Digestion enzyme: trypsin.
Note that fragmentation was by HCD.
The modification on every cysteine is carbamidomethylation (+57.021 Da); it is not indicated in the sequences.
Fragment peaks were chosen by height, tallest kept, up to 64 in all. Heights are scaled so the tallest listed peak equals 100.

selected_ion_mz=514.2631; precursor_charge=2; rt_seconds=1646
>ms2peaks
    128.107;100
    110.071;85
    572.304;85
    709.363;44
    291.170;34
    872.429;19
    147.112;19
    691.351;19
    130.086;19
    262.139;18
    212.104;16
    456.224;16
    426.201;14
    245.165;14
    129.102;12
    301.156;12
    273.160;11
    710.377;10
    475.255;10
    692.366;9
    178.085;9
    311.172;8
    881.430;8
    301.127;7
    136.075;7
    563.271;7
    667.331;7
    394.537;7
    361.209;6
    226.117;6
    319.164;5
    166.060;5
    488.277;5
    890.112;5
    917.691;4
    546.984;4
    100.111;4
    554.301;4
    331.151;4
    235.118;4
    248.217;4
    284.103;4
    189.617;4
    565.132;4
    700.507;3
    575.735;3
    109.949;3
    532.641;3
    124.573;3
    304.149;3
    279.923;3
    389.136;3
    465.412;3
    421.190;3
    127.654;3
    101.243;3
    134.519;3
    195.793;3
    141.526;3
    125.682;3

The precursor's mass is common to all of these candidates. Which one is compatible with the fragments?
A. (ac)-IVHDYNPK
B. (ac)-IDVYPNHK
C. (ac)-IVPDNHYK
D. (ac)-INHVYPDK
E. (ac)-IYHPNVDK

Candidate E. Counting the matched b and y ions gives 3 for A, 3 for B, 3 for C, 4 for D and 11 for E.

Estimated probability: 0.99
Identified fragments: 110.07 = Imm-H; 128.11 = a1; 129.10 = y1-H2O; 130.09 = y1-NH3; 136.08 = Imm-Y; 147.11 = y1; 212.10 = int. PN; 235.12 = int. HP; 262.14 = y2; 291.17 = a2; 301.13 = int. YH; 301.16 = b2-H2O; 311.17 = int. PNV; 319.16 = b2; 361.21 = y3; 426.20 = int. PNVD; 456.22 = b3; 475.26 = y4; 554.30 = y5-H2O; 572.30 = y5; 667.33 = b5; 691.35 = y6-H2O; 709.36 = y6; 872.43 = y7; 881.43 = b7